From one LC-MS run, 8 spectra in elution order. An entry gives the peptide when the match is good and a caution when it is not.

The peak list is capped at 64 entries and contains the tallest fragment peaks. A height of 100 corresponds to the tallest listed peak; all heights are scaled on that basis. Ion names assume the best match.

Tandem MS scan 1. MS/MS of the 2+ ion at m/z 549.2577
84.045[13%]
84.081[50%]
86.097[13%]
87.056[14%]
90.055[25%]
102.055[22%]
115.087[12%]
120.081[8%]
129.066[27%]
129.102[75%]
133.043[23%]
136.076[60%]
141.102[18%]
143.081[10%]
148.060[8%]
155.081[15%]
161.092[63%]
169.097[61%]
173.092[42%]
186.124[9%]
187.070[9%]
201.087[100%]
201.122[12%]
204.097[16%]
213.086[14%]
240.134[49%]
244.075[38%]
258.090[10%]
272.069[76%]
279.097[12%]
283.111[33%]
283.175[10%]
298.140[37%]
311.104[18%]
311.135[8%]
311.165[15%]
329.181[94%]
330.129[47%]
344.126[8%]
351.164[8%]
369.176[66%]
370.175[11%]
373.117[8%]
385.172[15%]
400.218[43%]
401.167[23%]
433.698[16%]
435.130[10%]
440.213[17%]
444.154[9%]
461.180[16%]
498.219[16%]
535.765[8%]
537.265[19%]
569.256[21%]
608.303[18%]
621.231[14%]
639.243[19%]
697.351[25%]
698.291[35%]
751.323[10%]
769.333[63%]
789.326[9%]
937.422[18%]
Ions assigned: [(84.045, "imm E-H2O"), (90.055, "y_1"), (102.055, "imm E"), (143.081, "y_2-H2O"), (161.092, "y_2"), (173.092, "a_2"), (201.087, "b_2"), (240.134, "internal-APA"), (298.140, "internal-EAP"), (329.181, "y_4"), (330.129, "b_3"), (369.176, "internal-EAPA"), (400.218, "y_5"), (401.167, "b_4"), (498.219, "b_5"), (537.265, "internal-PAEAPA"), (569.256, "b_6"), (697.351, "y_8"), (751.323, "b_8-H2O"), (769.333, "b_8"), (937.422, "b_10")]
Top candidate: AEEAPAEAPAAA (0.99)
Modifications: none | Mass error: -2.6 ppm | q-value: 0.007 | Precursor neutral mass: 1096.501 Da

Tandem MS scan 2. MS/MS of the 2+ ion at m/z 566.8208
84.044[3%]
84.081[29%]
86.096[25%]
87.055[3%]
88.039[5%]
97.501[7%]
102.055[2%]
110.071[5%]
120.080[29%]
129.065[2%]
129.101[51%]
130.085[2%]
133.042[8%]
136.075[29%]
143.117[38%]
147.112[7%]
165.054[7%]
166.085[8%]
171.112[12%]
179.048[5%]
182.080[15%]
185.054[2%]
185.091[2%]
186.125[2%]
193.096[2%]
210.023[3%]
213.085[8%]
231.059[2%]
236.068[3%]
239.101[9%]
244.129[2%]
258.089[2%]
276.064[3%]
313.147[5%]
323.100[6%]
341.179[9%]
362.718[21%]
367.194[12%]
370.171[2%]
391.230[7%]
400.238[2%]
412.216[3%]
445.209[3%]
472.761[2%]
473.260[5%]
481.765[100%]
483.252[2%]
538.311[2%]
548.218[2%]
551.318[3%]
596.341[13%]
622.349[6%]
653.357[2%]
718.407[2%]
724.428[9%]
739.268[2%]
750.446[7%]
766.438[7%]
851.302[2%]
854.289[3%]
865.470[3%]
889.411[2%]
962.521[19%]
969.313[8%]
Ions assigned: [(84.081, "imm K-NH3"), (86.096, "imm L/I"), (88.039, "imm D"), (136.075, "imm Y"), (143.117, "a_2"), (171.112, "b_2"), (182.080, "y_1"), (185.091, "internal-PD-CO"), (213.085, "internal-PD"), (239.101, "y_2"), (244.129, "internal-DK"), (341.179, "internal-PDK"), (367.194, "y_3"), (412.216, "internal-PDKA"), (472.761, "y_9-H2O^2+"), (481.765, "y_9^2+"), (483.252, "internal-PDKAA"), (538.311, "y_10^2+"), (551.318, "y_5"), (622.349, "y_6"), (653.357, "b_7"), (750.446, "y_7"), (766.438, "b_8"), (865.470, "y_8"), (962.521, "y_9")]
Top candidate: GLPDKAAIKGY (0.99)
Modifications: none | Mass error: -1.6 ppm | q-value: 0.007 | Precursor neutral mass: 1131.627 Da

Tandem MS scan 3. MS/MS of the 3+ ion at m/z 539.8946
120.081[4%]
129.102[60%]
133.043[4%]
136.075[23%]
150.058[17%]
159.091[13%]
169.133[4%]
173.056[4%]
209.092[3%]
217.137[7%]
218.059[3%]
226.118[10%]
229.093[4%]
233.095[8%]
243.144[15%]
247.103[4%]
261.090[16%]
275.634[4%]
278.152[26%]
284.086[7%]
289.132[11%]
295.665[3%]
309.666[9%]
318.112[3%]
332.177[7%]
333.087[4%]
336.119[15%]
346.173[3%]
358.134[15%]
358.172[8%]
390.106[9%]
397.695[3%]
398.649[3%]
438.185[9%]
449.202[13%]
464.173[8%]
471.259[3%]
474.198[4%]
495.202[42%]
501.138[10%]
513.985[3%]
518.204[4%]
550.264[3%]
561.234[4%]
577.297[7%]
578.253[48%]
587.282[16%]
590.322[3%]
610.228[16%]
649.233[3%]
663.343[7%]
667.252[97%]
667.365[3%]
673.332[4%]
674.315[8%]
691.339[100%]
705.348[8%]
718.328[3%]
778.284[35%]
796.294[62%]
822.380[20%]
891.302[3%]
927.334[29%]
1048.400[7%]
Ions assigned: [(136.075, "imm Y"), (173.056, "internal-DG"), (226.118, "b_2-NH3"), (233.095, "internal-ME-CO"), (243.144, "b_2"), (261.090, "internal-ME"), (289.132, "internal-GCK"), (318.112, "internal-MEG"), (333.087, "internal-GDGC"), (336.119, "internal-DGY"), (346.173, "b_6^2+"), (358.172, "b_3"), (398.649, "y_8^2+"), (438.185, "y_4"), (449.202, "internal-DGYL"), (464.173, "y_9^2+"), (495.202, "y_5"), (550.264, "a_5"), (561.234, "b_5-NH3"), (578.253, "b_5"), (610.228, "y_6"), (649.233, "y_7-H2O"), (663.343, "a_6"), (667.252, "y_7"), (673.332, "b_6-H2O"), (674.315, "b_6-NH3"), (691.339, "b_6"), (778.284, "y_8-H2O"), (796.294, "y_8"), (822.380, "b_7"), (927.334, "y_9")]
Top candidate: NKDGYLMEGDGCKMG (0.99)
Modifications: none | Mass error: -0.8 ppm | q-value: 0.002 | Precursor neutral mass: 1616.662 Da

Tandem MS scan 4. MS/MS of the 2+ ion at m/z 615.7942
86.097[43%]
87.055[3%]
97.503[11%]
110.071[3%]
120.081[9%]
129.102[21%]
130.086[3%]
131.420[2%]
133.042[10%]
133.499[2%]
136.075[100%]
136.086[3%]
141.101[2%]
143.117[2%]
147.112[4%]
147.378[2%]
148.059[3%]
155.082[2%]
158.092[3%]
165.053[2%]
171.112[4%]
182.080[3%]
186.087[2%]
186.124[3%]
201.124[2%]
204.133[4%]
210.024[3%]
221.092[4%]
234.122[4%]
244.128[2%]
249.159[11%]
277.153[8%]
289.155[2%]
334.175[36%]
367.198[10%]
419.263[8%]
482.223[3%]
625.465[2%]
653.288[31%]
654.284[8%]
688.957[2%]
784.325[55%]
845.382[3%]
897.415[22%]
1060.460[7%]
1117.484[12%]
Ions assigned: [(86.097, "imm L/I"), (87.055, "imm N"), (129.102, "y_1-H2O"), (130.086, "y_1-NH3"), (136.075, "imm Y"), (143.117, "a_2"), (147.112, "y_1"), (171.112, "b_2"), (186.124, "y_2-H2O"), (204.133, "y_2"), (221.092, "internal-GY"), (249.159, "internal-YI-CO"), (277.153, "internal-YI"), (334.175, "b_3"), (367.198, "y_3"), (482.223, "y_4"), (653.288, "y_6"), (784.325, "y_7"), (897.415, "y_8"), (1060.460, "y_9"), (1117.484, "y_10")]
Top candidate: LGYIMGNDYGK (0.99)
Modifications: none | Mass error: -1.0 ppm | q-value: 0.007 | Precursor neutral mass: 1229.574 Da

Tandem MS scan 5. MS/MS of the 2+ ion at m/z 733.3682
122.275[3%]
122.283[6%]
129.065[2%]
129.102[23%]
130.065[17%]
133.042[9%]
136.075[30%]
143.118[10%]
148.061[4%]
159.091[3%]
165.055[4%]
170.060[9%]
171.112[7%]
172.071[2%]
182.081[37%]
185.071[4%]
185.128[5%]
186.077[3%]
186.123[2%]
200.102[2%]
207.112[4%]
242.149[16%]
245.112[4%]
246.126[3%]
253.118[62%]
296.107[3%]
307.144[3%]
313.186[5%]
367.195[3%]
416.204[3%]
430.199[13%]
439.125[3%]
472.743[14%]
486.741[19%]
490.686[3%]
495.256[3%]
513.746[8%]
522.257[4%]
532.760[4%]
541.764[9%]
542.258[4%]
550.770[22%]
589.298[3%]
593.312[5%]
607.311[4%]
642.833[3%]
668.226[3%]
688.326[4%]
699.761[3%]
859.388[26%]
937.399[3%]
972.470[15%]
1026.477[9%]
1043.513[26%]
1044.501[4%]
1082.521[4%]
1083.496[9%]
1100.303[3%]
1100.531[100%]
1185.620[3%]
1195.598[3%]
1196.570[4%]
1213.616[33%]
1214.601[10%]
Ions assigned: [(129.065, "internal-AG"), (136.075, "imm Y"), (143.118, "internal-GI-CO"), (171.112, "internal-GI"), (172.071, "internal-GN"), (182.081, "y_1"), (185.128, "internal-IA"), (242.149, "internal-IAG"), (253.118, "y_2"), (313.186, "internal-AGIA"), (430.199, "b_9^2+"), (486.741, "b_10^2+"), (513.746, "b_11-NH3^2+"), (522.257, "b_11^2+"), (541.764, "b_12-H2O^2+"), (542.258, "b_6-H2O"), (550.770, "b_12^2+"), (607.311, "b_13^2+"), (642.833, "b_14^2+"), (688.326, "b_7"), (859.388, "b_9"), (972.470, "b_10"), (1026.477, "b_11-NH3"), (1043.513, "b_11"), (1082.521, "b_12-H2O"), (1083.496, "b_12-NH3"), (1100.531, "b_12"), (1185.620, "a_13"), (1195.598, "b_13-H2O"), (1213.616, "b_13")]
Top candidate: KADGSTQGNIAGIAY (0.98)
Modifications: none | Mass error: +0.7 ppm | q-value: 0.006 | Precursor neutral mass: 1464.722 Da

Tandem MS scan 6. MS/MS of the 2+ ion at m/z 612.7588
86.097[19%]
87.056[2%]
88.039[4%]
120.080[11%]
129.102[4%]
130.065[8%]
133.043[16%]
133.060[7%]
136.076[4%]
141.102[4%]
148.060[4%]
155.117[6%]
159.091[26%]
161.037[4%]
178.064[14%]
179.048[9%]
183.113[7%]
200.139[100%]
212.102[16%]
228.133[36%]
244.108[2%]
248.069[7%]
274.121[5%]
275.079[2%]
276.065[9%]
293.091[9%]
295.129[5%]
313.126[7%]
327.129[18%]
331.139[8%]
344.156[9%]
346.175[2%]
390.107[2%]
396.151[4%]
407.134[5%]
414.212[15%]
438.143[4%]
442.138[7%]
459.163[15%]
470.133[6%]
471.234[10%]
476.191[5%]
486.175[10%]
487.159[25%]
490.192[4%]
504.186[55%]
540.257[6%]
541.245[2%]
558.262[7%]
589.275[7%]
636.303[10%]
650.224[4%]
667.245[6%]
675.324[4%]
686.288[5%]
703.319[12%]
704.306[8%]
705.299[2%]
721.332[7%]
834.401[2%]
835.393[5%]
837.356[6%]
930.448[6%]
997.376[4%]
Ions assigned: [(86.097, "imm L/I"), (87.056, "a_1"), (136.076, "imm Y"), (159.091, "imm W"), (161.037, "y_2-H2O"), (179.048, "y_2"), (200.139, "a_2"), (212.102, "internal-PN"), (228.133, "b_2"), (244.108, "internal-WG"), (275.079, "y_3-H2O"), (276.065, "y_3-NH3"), (293.091, "y_3"), (313.126, "internal-WGS-H2O"), (331.139, "internal-WGS"), (390.107, "y_4-NH3"), (407.134, "y_4"), (414.212, "b_3"), (471.234, "b_4"), (487.159, "y_5-NH3"), (504.186, "y_5"), (540.257, "b_5-H2O"), (541.245, "b_5-NH3"), (558.262, "b_5"), (650.224, "y_6-NH3"), (667.245, "y_6"), (703.319, "b_6-H2O"), (704.306, "b_6-NH3"), (721.332, "b_6"), (997.376, "y_9")]
Top candidate: NIWGSYPNNCG (0.99)
Modifications: none | Mass error: +0.1 ppm | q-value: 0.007 | Precursor neutral mass: 1223.503 Da

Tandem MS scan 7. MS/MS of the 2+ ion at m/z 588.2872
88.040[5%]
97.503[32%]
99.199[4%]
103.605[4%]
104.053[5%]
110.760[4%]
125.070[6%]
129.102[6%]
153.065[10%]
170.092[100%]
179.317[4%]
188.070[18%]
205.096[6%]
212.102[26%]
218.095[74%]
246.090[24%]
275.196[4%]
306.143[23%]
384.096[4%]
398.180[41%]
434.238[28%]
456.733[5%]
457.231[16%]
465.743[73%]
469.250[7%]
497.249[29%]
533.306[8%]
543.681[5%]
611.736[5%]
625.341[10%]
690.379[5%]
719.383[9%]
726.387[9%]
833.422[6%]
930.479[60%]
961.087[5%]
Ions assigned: [(104.053, "imm M"), (205.096, "y_1"), (212.102, "internal-PN"), (218.095, "a_2"), (246.090, "b_2"), (306.143, "y_2"), (398.180, "internal-PNW"), (434.238, "y_3"), (456.733, "y_7-H2O^2+"), (457.231, "y_7-NH3^2+"), (465.743, "y_7^2+"), (497.249, "internal-PNWV"), (533.306, "y_4"), (625.341, "internal-PNWVK"), (719.383, "y_5"), (726.387, "internal-PNWVKT"), (833.422, "y_6"), (930.479, "y_7")]
Top candidate: NMPNWVKTW (0.99)
Modifications: none | Mass error: +0.4 ppm | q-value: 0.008 | Precursor neutral mass: 1174.560 Da

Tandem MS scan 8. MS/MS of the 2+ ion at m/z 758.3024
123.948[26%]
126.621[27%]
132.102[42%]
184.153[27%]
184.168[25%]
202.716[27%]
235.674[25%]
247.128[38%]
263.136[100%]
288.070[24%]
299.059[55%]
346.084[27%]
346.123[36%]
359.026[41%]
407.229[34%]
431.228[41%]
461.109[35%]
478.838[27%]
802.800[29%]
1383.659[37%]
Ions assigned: -
Top candidate: no reliable match
Precursor neutral mass: 1514.590 Da

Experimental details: Bottom-up proteomic characterization of crude venom from the Amazonian scorpion Tityus metuendus, part of a comparison of venoms from three Amazonian scorpion species with Tityus serrulatus as reference. This dataset holds a single run of T. metuendus venom digested with the multi-enzymatic limited digestion (MELD) protocol. Recorded for this sample: organism: Tityus metuendus; material: crude soluble venom; extract: multi-enzymatic limited digestion (trypsin, Glu-C, chymotrypsin); method: nanoLC-MS/MS, Q Exactive Plus, positive mode, DDA Top12. Fragmentation by HCD.